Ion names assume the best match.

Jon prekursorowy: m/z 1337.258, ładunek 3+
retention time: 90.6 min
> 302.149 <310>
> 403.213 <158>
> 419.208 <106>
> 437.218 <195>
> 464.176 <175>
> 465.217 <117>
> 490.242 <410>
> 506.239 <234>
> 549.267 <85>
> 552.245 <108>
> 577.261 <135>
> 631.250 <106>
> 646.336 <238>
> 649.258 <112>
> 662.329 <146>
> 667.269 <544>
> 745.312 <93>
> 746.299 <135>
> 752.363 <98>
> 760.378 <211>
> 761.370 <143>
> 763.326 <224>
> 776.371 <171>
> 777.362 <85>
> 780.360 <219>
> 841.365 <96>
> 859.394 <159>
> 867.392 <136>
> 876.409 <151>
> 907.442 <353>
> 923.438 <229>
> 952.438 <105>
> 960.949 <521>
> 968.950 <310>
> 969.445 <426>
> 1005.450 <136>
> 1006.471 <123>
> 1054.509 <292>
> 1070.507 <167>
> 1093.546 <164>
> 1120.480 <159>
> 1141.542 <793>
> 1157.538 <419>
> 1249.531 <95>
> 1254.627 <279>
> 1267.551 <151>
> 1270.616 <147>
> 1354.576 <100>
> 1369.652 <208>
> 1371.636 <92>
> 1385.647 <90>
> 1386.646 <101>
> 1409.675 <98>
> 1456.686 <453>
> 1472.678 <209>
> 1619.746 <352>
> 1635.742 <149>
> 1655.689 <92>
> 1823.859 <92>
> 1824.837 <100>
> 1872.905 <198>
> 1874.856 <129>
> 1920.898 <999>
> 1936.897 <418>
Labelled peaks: 403.213 (y3), 490.242 (y4), 646.336 (y6), 760.378 (y7), 907.442 (y8), 1054.509 (y9), 1141.542 (y10), 1254.627 (y11), 1369.652 (y12), 1456.686 (y13), 1619.746 (y14), 1823.859 (y16), 1920.898 (y17), 960.949 (y17²⁺), 464.176 (b4), 577.261 (b5), 763.326 (b7), 876.409 (b8), 1005.450 (b9), 1120.480 (b10), 1267.551 (b11), 1354.576 (b12), 1655.689 (b14), 952.438 (y17-NH3²⁺), 745.312 (b7-H2O), 746.299 (b7-NH3), 1249.531 (b11-H2O), 549.267 (a5), 302.149 (PGF internal), 552.245 (PGFYS internal), 667.269 (PGFYSD internal)
Proposed peptides:
1. FSNDLGEIEDFSWDSM[+15.9949]SLPGFYSDISFFNGVSMPR - almost certain, 99%
Monoisotopic mass: 4008.7499 Da; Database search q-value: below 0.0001; Order taken from the database: F1-D4, G6-E7, W13-D14, S15-L18, G20-F21, G30-V31, M33-R35

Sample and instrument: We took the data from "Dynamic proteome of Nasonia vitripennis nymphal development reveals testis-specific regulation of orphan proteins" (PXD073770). The sample derives from Nasonia vitripennis. The protease used was trypsin. Instrument | Q Exactive HF.